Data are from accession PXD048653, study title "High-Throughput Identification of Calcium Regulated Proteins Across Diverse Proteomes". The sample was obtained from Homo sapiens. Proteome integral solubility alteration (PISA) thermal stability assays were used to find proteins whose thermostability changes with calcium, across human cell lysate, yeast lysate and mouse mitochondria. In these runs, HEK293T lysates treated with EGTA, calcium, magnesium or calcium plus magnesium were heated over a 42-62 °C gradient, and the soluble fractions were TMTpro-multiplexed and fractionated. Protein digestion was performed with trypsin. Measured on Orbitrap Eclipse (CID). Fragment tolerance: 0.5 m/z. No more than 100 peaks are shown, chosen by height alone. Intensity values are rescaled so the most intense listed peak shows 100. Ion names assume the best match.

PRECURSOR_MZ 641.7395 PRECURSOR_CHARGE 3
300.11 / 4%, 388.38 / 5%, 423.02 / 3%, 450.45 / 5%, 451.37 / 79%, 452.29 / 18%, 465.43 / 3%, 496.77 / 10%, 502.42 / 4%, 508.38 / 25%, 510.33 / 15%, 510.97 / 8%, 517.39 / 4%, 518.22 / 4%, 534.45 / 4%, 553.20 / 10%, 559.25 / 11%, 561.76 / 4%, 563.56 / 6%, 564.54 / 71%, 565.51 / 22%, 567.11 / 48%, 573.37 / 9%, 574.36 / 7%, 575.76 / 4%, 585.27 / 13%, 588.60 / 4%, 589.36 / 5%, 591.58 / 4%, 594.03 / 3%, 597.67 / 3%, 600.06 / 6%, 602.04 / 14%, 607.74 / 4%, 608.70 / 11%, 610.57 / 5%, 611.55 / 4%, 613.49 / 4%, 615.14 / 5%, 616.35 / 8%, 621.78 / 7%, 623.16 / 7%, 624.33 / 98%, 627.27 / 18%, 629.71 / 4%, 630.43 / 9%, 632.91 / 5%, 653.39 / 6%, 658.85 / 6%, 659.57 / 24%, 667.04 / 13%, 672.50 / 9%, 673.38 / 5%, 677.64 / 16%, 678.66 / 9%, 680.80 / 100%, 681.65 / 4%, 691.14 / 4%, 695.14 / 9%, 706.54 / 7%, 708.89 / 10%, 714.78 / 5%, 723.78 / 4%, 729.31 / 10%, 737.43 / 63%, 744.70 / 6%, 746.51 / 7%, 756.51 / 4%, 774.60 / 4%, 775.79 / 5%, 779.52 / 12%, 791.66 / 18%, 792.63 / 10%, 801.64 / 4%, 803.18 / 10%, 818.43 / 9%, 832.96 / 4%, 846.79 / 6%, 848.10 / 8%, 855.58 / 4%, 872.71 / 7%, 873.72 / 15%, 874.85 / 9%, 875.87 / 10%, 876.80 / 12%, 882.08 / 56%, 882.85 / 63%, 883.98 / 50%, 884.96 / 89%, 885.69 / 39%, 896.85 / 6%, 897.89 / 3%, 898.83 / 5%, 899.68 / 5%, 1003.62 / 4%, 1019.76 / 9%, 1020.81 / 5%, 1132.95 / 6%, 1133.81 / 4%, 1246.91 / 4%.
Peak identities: 451.37 -> y1, 564.54 -> y2, 677.64 -> y3, 791.66 -> y4, 659.57 -> b3, 872.71 -> b6, 1019.76 -> b7, 510.33 -> b7^2, 567.11 -> b8^2, 1246.91 -> b9, 624.33 -> b9^2, 680.80 -> b10^2, 737.43 -> b11^2, 774.60 -> y4-NH3, 756.51 -> b5-NH3, 534.45 -> a2, 452.29 -> y1 M+1, 565.51 -> y2 M+1, 678.66 -> y3 M+1, 792.63 -> y4 M+1, 1020.81 -> b7 M+1
Interpretation: [+304.2071]-RTPGGVFLNLLK[+304.2071] (very high, 99%)
Error: +0.2 ppm | Intensity explained: 44% | Protein's organism: Homo sapiens | Measured neutral mass: 1922.197 Da